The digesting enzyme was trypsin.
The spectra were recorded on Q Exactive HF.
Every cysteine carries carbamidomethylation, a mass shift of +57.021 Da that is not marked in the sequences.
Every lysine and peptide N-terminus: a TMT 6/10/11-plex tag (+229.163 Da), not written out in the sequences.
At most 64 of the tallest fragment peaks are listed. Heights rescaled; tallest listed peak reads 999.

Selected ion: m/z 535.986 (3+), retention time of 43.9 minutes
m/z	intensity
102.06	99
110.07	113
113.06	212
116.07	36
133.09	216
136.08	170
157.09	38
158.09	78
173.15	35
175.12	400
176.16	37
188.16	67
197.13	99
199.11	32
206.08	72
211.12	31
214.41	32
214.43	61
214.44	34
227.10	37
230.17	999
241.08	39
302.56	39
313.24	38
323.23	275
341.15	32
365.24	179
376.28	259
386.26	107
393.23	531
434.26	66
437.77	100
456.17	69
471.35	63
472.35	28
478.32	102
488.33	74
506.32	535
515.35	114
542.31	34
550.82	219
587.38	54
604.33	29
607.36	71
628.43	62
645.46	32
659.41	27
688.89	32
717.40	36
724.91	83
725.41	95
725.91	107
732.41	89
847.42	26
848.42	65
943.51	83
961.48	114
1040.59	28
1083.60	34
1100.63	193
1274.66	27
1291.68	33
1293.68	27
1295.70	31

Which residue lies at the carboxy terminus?
R, that is, arginine.

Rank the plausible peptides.
YLPENDLKR [99%]

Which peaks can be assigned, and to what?
102.06 immonium E, 136.08 immonium Y, 158.09 y1-NH3, 175.12 y1, 199.11 internal-PE-CO, 227.10 internal-PE, 230.17 intact tag, 323.23 y3++, 341.15 internal-PEN, 365.24 a1, 393.23 b1, 437.77 y5++, 456.17 internal-PEND, 471.35 internal-LK, 478.32 a2, 506.32 b2, 515.35 y2-NH3, 542.31 y7-NH3++, 550.82 y7++, 607.36 y8++, 628.43 y3-NH3, 645.46 y3, 732.41 b4, 961.48 b6, 1083.60 y7-NH3, 1100.63 y7

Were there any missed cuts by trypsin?
1: after K8.

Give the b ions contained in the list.
b1, b2, b4 and b6.

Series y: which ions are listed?
y1, y3, y5, y7 and y8.